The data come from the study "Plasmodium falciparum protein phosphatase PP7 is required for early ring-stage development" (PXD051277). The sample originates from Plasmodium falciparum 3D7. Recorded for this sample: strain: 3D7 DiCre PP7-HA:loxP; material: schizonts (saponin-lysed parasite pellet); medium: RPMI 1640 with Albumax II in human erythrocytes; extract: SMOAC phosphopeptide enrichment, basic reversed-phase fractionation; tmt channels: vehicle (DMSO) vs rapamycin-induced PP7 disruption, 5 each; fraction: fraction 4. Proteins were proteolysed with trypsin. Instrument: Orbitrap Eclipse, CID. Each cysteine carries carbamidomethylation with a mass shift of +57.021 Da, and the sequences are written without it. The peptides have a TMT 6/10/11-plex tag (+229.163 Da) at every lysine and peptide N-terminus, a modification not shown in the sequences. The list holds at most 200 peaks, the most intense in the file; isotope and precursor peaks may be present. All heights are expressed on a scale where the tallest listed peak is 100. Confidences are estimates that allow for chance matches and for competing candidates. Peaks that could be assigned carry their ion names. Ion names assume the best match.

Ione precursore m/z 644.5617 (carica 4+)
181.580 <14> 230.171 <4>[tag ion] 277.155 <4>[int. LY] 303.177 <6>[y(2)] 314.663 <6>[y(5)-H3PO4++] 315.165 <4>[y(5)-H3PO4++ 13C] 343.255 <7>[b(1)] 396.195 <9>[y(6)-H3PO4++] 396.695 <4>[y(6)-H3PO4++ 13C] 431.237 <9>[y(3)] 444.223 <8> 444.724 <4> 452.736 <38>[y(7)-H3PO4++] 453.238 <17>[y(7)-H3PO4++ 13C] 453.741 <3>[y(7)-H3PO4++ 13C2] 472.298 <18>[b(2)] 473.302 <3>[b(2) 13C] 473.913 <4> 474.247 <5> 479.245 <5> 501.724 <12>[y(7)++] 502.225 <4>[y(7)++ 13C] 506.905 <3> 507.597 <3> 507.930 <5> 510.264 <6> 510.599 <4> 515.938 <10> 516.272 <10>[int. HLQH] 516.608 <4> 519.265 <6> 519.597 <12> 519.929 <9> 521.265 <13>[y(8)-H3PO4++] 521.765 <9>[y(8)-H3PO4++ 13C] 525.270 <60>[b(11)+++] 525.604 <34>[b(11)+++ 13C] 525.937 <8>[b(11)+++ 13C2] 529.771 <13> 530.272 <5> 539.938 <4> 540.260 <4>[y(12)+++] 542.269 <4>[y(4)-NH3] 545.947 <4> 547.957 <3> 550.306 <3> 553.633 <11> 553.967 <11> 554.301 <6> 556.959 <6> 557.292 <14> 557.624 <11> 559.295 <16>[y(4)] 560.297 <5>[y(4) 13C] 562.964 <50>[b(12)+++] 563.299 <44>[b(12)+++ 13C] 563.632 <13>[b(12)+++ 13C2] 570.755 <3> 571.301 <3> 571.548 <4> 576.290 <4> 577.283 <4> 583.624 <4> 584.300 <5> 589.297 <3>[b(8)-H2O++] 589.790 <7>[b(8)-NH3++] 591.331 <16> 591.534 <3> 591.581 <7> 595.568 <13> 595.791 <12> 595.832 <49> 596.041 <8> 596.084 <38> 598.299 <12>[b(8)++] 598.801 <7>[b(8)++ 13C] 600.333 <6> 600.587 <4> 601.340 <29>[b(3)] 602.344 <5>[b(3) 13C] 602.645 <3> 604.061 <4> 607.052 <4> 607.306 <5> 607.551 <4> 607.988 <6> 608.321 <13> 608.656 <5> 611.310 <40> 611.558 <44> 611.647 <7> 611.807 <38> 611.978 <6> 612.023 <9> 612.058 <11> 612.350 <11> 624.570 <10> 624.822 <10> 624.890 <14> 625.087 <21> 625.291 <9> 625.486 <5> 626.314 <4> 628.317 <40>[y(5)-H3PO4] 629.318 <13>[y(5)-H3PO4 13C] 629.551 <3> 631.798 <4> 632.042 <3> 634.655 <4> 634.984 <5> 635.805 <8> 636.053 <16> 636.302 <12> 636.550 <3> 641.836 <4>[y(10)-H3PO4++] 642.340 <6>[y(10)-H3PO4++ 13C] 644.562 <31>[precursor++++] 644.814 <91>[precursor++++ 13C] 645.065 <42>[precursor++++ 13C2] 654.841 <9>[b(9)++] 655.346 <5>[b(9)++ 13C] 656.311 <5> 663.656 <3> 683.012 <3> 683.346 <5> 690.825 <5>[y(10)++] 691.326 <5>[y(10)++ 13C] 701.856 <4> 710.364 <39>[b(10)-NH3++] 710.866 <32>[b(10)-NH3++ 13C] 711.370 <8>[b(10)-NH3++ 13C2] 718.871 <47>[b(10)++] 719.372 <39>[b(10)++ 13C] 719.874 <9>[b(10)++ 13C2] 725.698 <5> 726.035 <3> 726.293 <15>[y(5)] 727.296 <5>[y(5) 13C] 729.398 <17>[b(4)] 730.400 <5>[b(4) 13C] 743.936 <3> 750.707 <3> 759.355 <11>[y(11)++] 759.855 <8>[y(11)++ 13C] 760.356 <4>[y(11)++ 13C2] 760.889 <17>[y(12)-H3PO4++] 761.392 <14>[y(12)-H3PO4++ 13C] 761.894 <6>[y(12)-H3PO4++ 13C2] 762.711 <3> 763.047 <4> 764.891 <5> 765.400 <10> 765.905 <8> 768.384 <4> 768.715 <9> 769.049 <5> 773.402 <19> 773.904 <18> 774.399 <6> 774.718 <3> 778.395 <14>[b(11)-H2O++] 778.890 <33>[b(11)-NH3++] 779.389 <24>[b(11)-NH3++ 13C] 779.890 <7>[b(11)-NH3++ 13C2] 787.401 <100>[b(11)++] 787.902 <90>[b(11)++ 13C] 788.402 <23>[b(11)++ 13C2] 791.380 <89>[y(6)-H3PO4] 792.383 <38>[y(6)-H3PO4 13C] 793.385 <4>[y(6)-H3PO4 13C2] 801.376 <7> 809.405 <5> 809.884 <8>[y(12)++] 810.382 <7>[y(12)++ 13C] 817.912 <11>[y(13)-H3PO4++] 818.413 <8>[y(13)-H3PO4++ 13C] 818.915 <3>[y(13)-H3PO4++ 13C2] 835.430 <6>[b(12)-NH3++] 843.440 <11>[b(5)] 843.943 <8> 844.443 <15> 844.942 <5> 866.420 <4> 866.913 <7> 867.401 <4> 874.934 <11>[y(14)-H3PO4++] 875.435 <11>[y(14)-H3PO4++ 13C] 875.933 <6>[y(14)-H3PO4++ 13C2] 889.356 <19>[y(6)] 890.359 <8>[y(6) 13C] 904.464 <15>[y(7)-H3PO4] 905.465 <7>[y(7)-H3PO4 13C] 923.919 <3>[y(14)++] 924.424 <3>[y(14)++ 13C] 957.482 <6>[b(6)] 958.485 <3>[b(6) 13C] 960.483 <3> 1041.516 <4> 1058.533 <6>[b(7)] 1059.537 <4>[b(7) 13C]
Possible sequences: {"LEEQNNTHLQHLYS(ph)QQQR": "very high"}
Error: -0.1 ppm
Backbone bonds with an ion: 16 of 17
Source protein: Eukaryotic translation initiation factor subunit eIF2A, putative (PF3D7_1019000, Q8IJL2)
Order not shown by the fragments: Q17-R18